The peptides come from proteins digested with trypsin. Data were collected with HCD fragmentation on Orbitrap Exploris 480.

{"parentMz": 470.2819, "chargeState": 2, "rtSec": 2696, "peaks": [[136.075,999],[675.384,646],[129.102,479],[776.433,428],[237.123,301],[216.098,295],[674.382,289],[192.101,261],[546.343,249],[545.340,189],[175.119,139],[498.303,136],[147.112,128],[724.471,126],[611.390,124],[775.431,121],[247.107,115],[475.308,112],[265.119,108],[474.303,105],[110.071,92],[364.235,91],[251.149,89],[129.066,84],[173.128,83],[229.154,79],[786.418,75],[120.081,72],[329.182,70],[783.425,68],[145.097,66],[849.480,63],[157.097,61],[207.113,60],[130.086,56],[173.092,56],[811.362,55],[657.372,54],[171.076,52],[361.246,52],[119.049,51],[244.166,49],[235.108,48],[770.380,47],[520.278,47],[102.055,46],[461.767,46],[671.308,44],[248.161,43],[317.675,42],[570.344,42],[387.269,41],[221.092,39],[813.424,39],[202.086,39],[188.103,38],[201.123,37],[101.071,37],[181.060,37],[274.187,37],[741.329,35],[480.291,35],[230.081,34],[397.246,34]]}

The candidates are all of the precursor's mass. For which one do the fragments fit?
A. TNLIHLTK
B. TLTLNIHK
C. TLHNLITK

Choice A (TNLIHLTK).

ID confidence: 99%
What each peak is: {"110.071": "immonium H", "129.102": "y1-H2O", "130.086": "y1-NH3", "147.112": "y1", "188.103": "a2", "216.098": "b2", "248.161": "y2", "329.182": "b3", "361.246": "y3", "364.235": "internal LIH", "461.767": "p-NH3²⁺", "480.291": "y4-H2O", "498.303": "y4", "611.390": "y5", "675.384": "b6-NH3", "724.471": "y6", "776.433": "b7-NH3"}
Likely also present: YTEASLVR (2+, m/z 469.75): y1 175.119, b2 265.119, y2 274.187, y3 387.269, y4 474.303, y5 545.340, y6 674.382, y7 775.431